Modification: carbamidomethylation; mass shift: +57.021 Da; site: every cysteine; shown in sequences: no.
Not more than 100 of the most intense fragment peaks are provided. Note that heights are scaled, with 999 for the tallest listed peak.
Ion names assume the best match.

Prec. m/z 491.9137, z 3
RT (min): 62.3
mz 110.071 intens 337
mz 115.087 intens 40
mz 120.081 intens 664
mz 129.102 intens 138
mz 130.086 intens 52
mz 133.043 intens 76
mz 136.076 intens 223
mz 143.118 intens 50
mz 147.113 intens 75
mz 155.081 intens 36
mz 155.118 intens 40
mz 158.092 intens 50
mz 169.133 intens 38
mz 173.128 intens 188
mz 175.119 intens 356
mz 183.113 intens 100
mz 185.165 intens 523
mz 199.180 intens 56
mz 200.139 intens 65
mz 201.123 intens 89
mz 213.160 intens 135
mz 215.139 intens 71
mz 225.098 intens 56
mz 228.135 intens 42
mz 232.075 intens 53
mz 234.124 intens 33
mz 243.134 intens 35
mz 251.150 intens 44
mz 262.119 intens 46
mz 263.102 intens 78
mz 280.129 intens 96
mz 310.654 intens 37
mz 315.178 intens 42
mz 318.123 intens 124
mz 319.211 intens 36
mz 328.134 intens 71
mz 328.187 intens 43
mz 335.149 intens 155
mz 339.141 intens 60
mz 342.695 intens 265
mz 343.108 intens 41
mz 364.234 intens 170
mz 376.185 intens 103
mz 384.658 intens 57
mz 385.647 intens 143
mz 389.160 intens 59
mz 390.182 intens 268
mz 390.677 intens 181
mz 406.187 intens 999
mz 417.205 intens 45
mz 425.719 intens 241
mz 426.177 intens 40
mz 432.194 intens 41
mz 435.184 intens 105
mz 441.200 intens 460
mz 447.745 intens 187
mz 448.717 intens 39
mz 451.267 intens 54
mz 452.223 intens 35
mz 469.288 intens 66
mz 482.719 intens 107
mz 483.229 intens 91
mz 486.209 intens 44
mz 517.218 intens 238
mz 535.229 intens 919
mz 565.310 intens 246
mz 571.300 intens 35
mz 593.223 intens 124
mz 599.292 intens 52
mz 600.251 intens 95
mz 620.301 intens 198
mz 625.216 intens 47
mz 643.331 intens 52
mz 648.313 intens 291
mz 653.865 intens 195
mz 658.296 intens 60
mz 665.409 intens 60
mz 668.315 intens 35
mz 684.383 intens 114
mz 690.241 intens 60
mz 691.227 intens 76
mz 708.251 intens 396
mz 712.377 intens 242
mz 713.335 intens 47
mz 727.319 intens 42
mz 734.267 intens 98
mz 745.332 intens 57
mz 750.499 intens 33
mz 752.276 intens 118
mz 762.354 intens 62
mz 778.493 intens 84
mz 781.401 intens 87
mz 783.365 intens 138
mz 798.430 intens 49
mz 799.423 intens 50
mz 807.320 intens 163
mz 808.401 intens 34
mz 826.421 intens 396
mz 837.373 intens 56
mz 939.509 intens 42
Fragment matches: 175.119 (y1 +R); 335.149 (y2 +C); 406.187 (y3 +A); 535.229 (y4 +E); 648.313 (y5 +L); 762.354 (y6 +N); 364.234 (b3 +ILH); 451.267 (b4 +S); 565.310 (b6 +GG); 712.377 (b7 +F); 826.421 (b8 +N); 939.509 (b9 +L); 158.092 (y1-17); 318.123 (y2-17); 389.160 (y3-17); 517.218 (y4-18); 745.332 (y6-17); 199.180 (a2); 684.383 (a7); 798.430 (a8); 200.139 (int(NL-28)); 215.139 (int(LE-28)); 225.098 (int(HS)); 228.135 (int(NL)); 232.075 (int(AC)); 234.124 (int(FN-28)); 243.134 (int(LE)); 251.150 (int(LH)); 262.119 (int(FN)); 339.141 (int(HSGG)); 110.071 (Imm-H); 120.081 (Imm-F); 133.043 (Imm-C(cam))
Candidate sequences: {"ILHSGGFNLEACR": "high"}
PTMs: only the fixed ones | Explained intensity: 47% | Observed mass: 1472.719 Da | Residues whose order the peaks leave open: I1-H3

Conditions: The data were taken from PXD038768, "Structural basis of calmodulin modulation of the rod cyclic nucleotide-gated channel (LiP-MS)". Sample from Bos taurus. Conditions of this sample: material: rod outer segment membranes. Proteins were cut into peptides with trypsin. Instrument used: Orbitrap Exploris 480. Fragmentation used: HCD.